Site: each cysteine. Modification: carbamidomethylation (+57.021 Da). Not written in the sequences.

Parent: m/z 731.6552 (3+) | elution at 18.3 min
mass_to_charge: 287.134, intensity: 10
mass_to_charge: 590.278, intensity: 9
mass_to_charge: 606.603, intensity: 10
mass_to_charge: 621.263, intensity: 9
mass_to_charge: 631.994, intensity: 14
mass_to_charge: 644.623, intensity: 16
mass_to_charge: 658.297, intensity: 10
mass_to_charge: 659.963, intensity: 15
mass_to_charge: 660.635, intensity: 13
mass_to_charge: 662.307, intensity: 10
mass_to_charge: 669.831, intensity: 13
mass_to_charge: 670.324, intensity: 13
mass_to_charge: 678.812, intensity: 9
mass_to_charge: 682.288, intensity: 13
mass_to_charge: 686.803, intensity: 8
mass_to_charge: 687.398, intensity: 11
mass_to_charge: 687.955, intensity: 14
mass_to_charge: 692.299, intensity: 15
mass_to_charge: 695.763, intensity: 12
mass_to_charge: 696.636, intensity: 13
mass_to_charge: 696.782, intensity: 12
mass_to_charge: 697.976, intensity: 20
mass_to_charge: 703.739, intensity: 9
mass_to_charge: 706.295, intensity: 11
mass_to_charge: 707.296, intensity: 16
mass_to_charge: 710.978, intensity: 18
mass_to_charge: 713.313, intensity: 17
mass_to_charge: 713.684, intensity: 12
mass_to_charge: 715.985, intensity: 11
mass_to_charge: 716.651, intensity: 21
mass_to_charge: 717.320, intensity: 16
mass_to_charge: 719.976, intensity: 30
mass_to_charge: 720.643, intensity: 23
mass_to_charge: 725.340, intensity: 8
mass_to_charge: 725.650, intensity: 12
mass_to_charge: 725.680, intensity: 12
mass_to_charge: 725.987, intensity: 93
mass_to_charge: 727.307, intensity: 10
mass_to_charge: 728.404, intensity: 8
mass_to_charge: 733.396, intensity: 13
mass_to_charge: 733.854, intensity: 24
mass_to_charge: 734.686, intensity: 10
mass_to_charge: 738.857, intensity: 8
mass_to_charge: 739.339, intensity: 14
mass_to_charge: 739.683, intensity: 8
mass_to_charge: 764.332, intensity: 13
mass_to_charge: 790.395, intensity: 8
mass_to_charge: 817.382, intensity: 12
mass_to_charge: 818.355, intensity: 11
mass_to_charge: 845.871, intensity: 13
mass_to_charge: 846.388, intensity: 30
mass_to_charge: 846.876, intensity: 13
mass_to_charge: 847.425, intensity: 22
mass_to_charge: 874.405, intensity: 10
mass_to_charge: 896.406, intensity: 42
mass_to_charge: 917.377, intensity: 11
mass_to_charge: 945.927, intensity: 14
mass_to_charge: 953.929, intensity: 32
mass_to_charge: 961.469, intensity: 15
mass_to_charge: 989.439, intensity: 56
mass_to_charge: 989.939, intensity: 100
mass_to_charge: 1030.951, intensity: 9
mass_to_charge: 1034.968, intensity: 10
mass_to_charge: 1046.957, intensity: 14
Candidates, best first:
#1 TNADTGFMHESFHKDDVNK [highly likely]
Theoretical neutral mass: 2191.9593 Da | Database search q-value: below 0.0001 | Order not fixed by the main ion series: T5-G6, M8-K14, V17-K19
What each peak is:
989.94 y17²⁺+i
725.99 prec-NH3³⁺
989.44 y17²⁺
896.41 y15²⁺
953.93 y16²⁺
697.98 y18³⁺
707.30 b7
659.96 y17³⁺
725.65 prec-H2O³⁺
817.38 y13²⁺
917.38 b16²⁺
287.13 b3
590.28 y5

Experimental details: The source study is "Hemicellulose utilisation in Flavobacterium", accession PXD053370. The sample was obtained from Flavobacterium sp. F52. Experimental condition: strain: DSM2064 (UW101); material: whole cells; medium: minimal A medium with glucose. The protease used was trypsin. Acquired on Orbitrap Fusion.